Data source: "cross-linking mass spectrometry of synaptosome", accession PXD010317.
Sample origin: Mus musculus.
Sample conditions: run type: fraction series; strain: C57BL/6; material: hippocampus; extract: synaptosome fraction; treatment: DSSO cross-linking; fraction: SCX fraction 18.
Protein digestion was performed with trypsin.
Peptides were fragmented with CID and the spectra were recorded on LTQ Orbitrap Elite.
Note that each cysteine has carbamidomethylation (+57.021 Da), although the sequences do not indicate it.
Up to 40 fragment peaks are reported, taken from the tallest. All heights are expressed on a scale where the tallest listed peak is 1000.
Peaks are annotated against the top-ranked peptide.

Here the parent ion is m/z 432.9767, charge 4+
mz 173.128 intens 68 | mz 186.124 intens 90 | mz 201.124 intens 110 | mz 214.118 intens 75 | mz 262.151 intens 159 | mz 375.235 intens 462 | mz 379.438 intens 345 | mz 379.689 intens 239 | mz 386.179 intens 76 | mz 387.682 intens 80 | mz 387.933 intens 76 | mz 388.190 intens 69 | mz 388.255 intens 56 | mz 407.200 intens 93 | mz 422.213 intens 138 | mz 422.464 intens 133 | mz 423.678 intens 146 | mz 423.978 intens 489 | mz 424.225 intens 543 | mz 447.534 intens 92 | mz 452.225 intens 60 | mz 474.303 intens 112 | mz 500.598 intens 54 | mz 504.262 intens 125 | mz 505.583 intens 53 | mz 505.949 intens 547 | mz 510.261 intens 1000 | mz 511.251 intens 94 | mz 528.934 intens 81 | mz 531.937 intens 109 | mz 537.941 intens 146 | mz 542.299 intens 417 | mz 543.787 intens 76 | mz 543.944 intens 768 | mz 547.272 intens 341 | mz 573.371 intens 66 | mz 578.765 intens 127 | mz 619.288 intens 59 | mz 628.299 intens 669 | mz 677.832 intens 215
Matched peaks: 262.151 (y2 +SR) | 375.235 (y3 +I) | 474.303 (y4 +V) | 573.371 (y5 +V) | 510.261 (y13^3+) | 543.944 (y14^3+ +T) | 201.124 (b2 +VT) | 578.765 (b10^2+) | 386.179 (b10^3+) | 628.299 (b11^2+ +V) | 677.832 (b12^2+ +V) | 452.225 (b12^3+) | 619.288 (b11-H2O^2+) | 173.128 (a2)
Candidate: VTTERDSHTEVVISR
P(correct): 0.90
Elemental formula: C71H121N23O27
Explained intensity: 46%
Backbone bonds with an ion: 6 of 14
Taxon: Mus musculus
Neutral mass: 1727.878 Da
Order not shown by the fragments: T3-E10, S14-R15